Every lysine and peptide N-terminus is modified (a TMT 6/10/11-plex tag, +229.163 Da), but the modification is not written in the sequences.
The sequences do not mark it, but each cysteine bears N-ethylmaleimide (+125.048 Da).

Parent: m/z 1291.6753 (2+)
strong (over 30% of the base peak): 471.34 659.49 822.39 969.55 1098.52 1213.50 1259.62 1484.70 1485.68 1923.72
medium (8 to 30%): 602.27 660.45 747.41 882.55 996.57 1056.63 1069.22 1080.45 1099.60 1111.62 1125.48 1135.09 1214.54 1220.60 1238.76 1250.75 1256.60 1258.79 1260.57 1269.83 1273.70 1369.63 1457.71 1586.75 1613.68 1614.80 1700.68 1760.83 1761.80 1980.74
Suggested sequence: IQPGGTVNEMLDEFYGPEK
Assignment confidence: confident
Next best: -
Molecular formula: C110[13C]8H182N24[15N]2O36S | Precursor mass error: +8.5 ppm | Bond coverage: 11 of 18 | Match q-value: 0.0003 | Source protein: Intermembrane lipid transfer protein VPS13B (Vps13b, Q80TY5) | Position in protein: 2896-2914
Fragment assignments: b2 471.34; y3 602.27; y4 659.49; y4 13C 660.45; y5 822.39; b7 882.55; y6 969.55; b8 996.57; y17 2+ 1056.63; y7-H2O 1080.45; y7 1098.52; y7 13C 1099.60; y18-H2O 2+ 1111.62; b9 1125.48; y8 1213.50; y8 13C 1214.54; b10 1256.60; b11 1369.63; y10 1457.71; b12 1484.70; b12 13C 1485.68; y11 1586.75; b13 1613.68; b13 13C 1614.80; y12 1700.68; b14 1760.83; b14 13C 1761.80; b15 1923.72

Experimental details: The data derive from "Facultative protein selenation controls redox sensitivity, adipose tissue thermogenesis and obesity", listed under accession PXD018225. Sample origin: Mus musculus. Peptides were generated by digestion with trypsin. MS instrument: LTQ Orbitrap Velos | fragmentation: CID. Fragment tolerance: 0.5 m/z.